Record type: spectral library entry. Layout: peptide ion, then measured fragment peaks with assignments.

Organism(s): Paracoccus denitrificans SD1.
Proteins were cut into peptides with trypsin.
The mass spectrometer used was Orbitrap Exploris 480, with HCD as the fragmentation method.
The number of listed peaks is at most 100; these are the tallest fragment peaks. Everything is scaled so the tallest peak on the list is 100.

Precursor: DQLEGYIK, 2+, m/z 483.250
[851.467,3]
[833.440,14] "y7-NH3"
[824.521,2]
[754.420,4]
[751.401,34]
[733.391,3]
[722.407,66] "y6"
[687.463,7]
[686.467,5]
[653.373,5]
[650.351,5]
[622.292,3]
[609.324,44] "y5"
[600.426,4]
[599.423,3]
[591.308,12] "y5-H2O"
[548.307,5]
[540.288,5]
[537.269,12]
[500.355,5]
[480.282,36] "y4"
[476.604,3]
[475.235,5]
[465.732,4]
[463.217,13] "int LEGY"
[436.217,7]
[435.224,14]
[426.241,19]
[424.199,3]
[423.259,7] "y3"
[417.224,4] "y7-NH3^2"
[416.731,7] "y7-H2O^2"
[415.192,3]
[412.760,4]
[380.681,4]
[380.180,4]
[379.200,4]
[366.687,3]
[366.184,3]
[357.178,5] "b3"
[350.134,16] "int EGY"
[334.176,2] "int GYI"
[332.124,2] "int EGY-H2O"
[322.138,5]
[316.186,3]
[312.156,7]
[300.154,8] "int LEG"
[298.176,3]
[294.144,6]
[280.128,4]
[278.154,3]
[260.197,29] "y2"
[252.134,3]
[252.109,4]
[244.093,86] "b2"
[243.134,8] "int LE"
[235.108,3]
[227.066,33] "b2-NH3"
[226.082,16] "b2-H2O"
[221.093,3] "int GY"
[216.098,11] "a2"
[215.139,20]
[210.040,5]
[209.056,11]
[207.113,4]
[199.108,4]
[197.128,9]
[187.144,88]
[187.071,3] "int EG"
[184.071,6]
[183.149,3]
[181.061,5]
[175.119,9]
[159.091,6]
[147.113,49] "y1"
[143.118,3]
[142.123,3]
[136.076,17] "immonium Y"
[133.061,100]
[130.086,20] "y1-NH3"
[129.102,22] "y1-H2O"
[129.066,12]
[120.081,6]
[115.050,5]
[110.072,63]
[104.053,5]
[102.055,9] "immonium E"
[101.071,10] "immonium Q"
[97.365,3]
[88.040,51] "a1"
[86.097,69] "immonium L/I"
[84.081,13] "immonium K-NH3"
[84.045,10] "immonium E-H2O"
[80.268,3]
[74.061,6]
[72.081,11]
[70.066,17]
[70.029,6]
[69.073,2]
[67.703,2]
Confidence: 99%

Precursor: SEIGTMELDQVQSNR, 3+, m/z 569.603
[1088.522,2] "y9"
[1054.502,3]
[1039.506,37]
[1026.522,4]
[1021.494,3]
[959.483,5] "y8"
[954.503,6]
[952.474,39]
[939.432,5]
[892.459,4]
[856.416,9]
[855.433,10]
[853.405,100]
[846.404,9] "y7"
[810.387,5] "y14^2"
[784.397,2]
[766.374,25]
[752.365,15]
[751.390,5]
[748.326,5] "b7"
[743.363,7]
[731.372,7] "y6"
[714.356,7] "y6-NH3"
[700.327,2]
[687.846,31]
[644.806,13]
[637.331,32]
[631.304,46]
[622.300,12]
[614.324,21]
[603.321,15] "y5"
[585.316,5] "y5-H2O"
[584.301,5]
[573.346,2]
[566.781,15]
[564.294,5]
[527.759,5]
[524.247,23]
[510.240,13]
[504.253,31] "y4"
[488.234,2] "b5"
[487.224,5] "y4-NH3"
[486.241,4] "y4-H2O"
[452.728,21]
[426.176,2]
[399.189,2]
[385.172,3]
[376.194,15] "y3"
[361.183,8]
[358.150,10]
[344.690,9]
[332.109,17]
[331.219,6]
[330.167,5] "b3"
[287.177,7]
[284.198,2]
[268.165,17]
[262.151,3]
[256.092,7]
[246.180,2]
[246.156,36]
[245.076,3]
[244.110,5]
[244.091,5]
[243.134,6]
[229.119,7]
[225.123,3]
[219.148,6]
[217.082,21] "b2"
[215.139,11]
[213.159,6]
[203.066,29]
[201.123,4]
[199.108,2]
[199.071,3] "b2-H2O"
[197.129,7]
[195.087,6]
[189.087,15] "a2"
[187.143,4]
[187.108,36]
[185.165,12]
[185.128,14]
[175.119,23] "y1"
[175.072,10]
[171.113,7]
[171.076,5]
[169.098,8]
[159.113,29]
[159.092,3]
[158.092,5] "y1-NH3"
[157.134,8]
[157.061,12]
[147.113,6]
[143.118,5]
[143.081,3]
[136.076,9]
[131.082,2]
[130.086,2]
[129.102,11]
[120.081,13]
Confidence: 99%

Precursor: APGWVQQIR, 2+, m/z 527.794
[886.488,85] "y7"
[883.434,10]
[882.382,16]
[880.427,5]
[854.539,9]
[829.468,23] "y6"
[770.354,5]
[767.351,7]
[755.456,6]
[732.389,5]
[717.366,24]
[684.430,21]
[683.427,17]
[682.421,6]
[652.323,11]
[643.388,58] "y5"
[619.327,15]
[618.329,9]
[599.338,6]
[581.329,17]
[565.295,5]
[554.332,7]
[553.333,5]
[544.320,41] "y4"
[531.289,37]
[511.265,5] "b5"
[510.272,6]
[497.268,8]
[494.261,8]
[492.275,85] "y8^2"
[486.254,7]
[482.235,10]
[468.244,14]
[440.228,7] "int PGWV"
[416.261,12] "y3"
[415.234,5] "y6^2"
[412.191,7]
[406.724,6] "y6-NH3^2"
[384.202,17]
[365.217,10]
[357.212,5]
[342.214,6]
[341.160,17] "int PGW"
[325.186,6]
[320.123,9]
[311.170,5]
[304.129,7]
[288.202,8] "y2"
[271.140,21]
[244.109,9]
[241.621,7]
[235.107,15]
[232.140,7]
[231.060,7]
[226.119,17] "b3"
[218.150,9]
[216.115,6]
[215.139,11]
[213.099,8]
[212.103,10]
[211.144,7]
[207.113,28]
[201.086,5]
[200.103,22]
[199.107,5]
[197.128,5]
[191.081,6]
[185.164,7]
[185.128,5]
[183.149,8]
[183.076,5]
[175.119,30] "y1"
[175.071,5]
[173.128,6]
[171.113,13]
[169.097,31] "b2"
[159.091,41] "immonium W"
[159.076,11]
[155.081,17]
[147.113,13]
[147.076,5]
[143.118,14]
[141.102,52] "a2"
[136.076,100]
[130.086,5]
[130.065,6]
[129.102,29]
[129.066,5]
[127.086,5]
[120.081,15]
[110.072,15]
[102.055,14]
[101.071,6] "immonium Q"
[98.499,5]
[89.071,6]
[87.056,6]
[86.097,81] "immonium L/I"
[84.081,23]
[84.045,14] "immonium Q-NH3"
[74.061,5]
Confidence: 99%

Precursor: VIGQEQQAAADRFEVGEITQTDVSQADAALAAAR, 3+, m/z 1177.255
[2171.079,3] "b20"
[2043.027,8] "b19"
[1943.933,7]
[1941.972,20] "b18"
[1887.953,9] "y19"
[1831.909,4]
[1828.880,17] "b17"
[1729.810,7]
[1701.870,10] "y17"
[1699.844,5] "b16"
[1659.303,15] "y32^2"
[1650.798,4] "y32-NH3^2"
[1642.818,24] "b15"
[1616.726,5]
[1588.792,44] "y16"
[1571.790,6] "b30^2"
[1570.773,4] "y16-H2O"
[1566.766,10] "y30^2"
[1558.258,6] "y30-NH3^2"
[1543.743,18] "b14"
[1533.727,4]
[1516.732,3]
[1502.257,9] "y29^2"
[1493.739,6] "y29-NH3^2"
[1487.741,27] "y15"
[1470.723,9] "y15-NH3"
[1438.208,9] "y28^2"
[1431.649,5]
[1430.671,9]
[1429.707,7] "y28-NH3^2"
[1414.701,6] "b13"
[1388.680,4]
[1374.187,17] "y27^2"
[1365.680,4] "y27-NH3^2"
[1359.686,61] "y14"
[1342.662,4] "y14-NH3"
[1338.671,16] "y26^2"
[1331.600,4]
[1303.153,12] "y25^2"
[1267.634,13] "b12"
[1260.625,6]
[1258.637,49] "y13"
[1246.616,4]
[1243.632,4]
[1235.112,3] "b23-NH3^2"
[1210.112,7] "y23^2"
[1194.088,5] "b22^2"
[1185.581,4] "b22-NH3^2"
[1171.922,4]
[1171.572,5] "p-NH3^3"
[1143.611,37] "y12"
[1136.559,3] "b21^2"
[1088.524,6]
[1086.537,5]
[1044.542,100] "y11"
[1027.524,5] "y11-NH3"
[1022.009,4] "b19^2"
[1017.486,4]
[1013.005,5] "b19-H2O^2"
[996.511,4] "b10"
[971.484,7] "b18^2"
[957.509,29] "y10"
[940.485,4] "y10-NH3"
[925.470,6] "b9"
[914.943,18] "b17^2"
[906.435,4] "b17-NH3^2"
[865.410,8]
[854.435,8] "b8"
[850.420,4] "b16^2"
[844.403,4]
[837.413,5] "b8-NH3"
[829.452,37] "y9"
[826.401,4]
[821.912,6] "b15^2"
[808.867,6]
[794.894,3] "y16^2"
[785.895,3] "y16-H2O^2"
[784.391,3]
[783.399,8] "b7"
[772.376,10] "b14^2"
[766.368,4] "b7-NH3"
[758.415,25] "y8"
[745.340,3]
[744.368,3] "y15^2"
[735.368,4] "y15-H2O^2"
[655.343,6] "b6"
[643.388,26] "y7"
[572.350,11] "y6"
[545.255,4]
[527.286,7] "b5"
[501.315,12] "y5"
[446.186,5] "int TQTD"
[443.185,4] "int GQEQ"
[398.241,7] "b4"
[388.230,17] "y4"
[317.193,12] "y3"
[315.130,5] "int GQE"
[299.170,4] "int IGQ"
[287.206,5]
[246.156,7] "y2"
Confidence: 99%